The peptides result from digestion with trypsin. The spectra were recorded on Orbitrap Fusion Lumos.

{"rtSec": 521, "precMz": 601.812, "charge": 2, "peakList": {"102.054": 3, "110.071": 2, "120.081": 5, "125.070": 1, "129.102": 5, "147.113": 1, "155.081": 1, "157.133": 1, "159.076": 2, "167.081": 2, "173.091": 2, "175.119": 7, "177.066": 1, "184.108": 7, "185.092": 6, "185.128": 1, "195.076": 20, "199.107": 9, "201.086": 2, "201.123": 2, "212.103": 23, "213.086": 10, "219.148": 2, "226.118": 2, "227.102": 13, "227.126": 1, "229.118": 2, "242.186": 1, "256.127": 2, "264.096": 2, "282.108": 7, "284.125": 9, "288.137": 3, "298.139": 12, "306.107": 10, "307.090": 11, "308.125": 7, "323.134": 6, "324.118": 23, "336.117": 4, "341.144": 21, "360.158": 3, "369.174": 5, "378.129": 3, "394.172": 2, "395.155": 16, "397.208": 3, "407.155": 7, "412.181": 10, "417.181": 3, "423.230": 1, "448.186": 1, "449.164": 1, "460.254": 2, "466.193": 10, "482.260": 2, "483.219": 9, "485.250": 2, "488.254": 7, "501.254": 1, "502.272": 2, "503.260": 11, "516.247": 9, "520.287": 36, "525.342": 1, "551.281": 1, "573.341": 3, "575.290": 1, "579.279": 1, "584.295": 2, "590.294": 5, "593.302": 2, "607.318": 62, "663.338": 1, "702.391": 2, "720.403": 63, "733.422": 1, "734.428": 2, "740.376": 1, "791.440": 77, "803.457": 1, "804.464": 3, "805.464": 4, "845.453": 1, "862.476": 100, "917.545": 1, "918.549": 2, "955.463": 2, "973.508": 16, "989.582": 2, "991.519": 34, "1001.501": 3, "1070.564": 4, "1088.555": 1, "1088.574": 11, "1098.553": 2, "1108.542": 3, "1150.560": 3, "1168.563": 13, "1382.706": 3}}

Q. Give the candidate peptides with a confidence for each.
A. NPEAALSPTFR (confidence 0.99)

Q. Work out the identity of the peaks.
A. {"175.119": "y1 +R", "423.230": "y3 +TF", "520.287": "y4 +P", "607.318": "y5 +S", "720.403": "y6 +L", "791.440": "y7 +A", "862.476": "y8 +A", "991.519": "y9 +E", "1088.574": "y10 +P", "212.103": "b2 +NP", "341.144": "b3 +E", "412.181": "b4 +A", "483.219": "b5 +A", "502.272": "y4-H2O", "503.260": "y4-NH3", "590.294": "y5-NH3", "702.391": "y6-H2O", "845.453": "y8-NH3", "973.508": "y9-H2O", "1070.564": "y10-H2O", "195.076": "b2-NH3", "323.134": "b3-H2O", "324.118": "b3-NH3", "394.172": "b4-H2O", "395.155": "b4-NH3", "466.193": "b5-NH3", "579.279": "b6-NH3", "184.108": "a2", "593.302": "precursor-NH3²⁺", "157.133": "internal AL-CO", "167.081": "internal SP-H2O", "173.091": "internal EA-CO", "185.092": "internal SP", "185.128": "internal AL", "199.107": "internal PT", "201.086": "internal EA", "201.123": "internal LS", "227.102": "internal PE", "298.139": "internal PEA", "369.174": "internal PEAA", "482.260": "internal PEAAL", "102.054": "imm E", "120.081": "imm F"}

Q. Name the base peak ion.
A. The signal at m/z 862.476 corresponds to y8, namely the last 8 residues (AALSPTFR), charge 1+.

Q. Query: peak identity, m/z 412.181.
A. m/z 412.181 is identified as b4, representing the first 4 residues (NPEA), charge 1+.

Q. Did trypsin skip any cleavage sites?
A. Count: 0.

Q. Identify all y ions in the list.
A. y1, y3, y4, y5, y6, y7, y8, y9 and y10.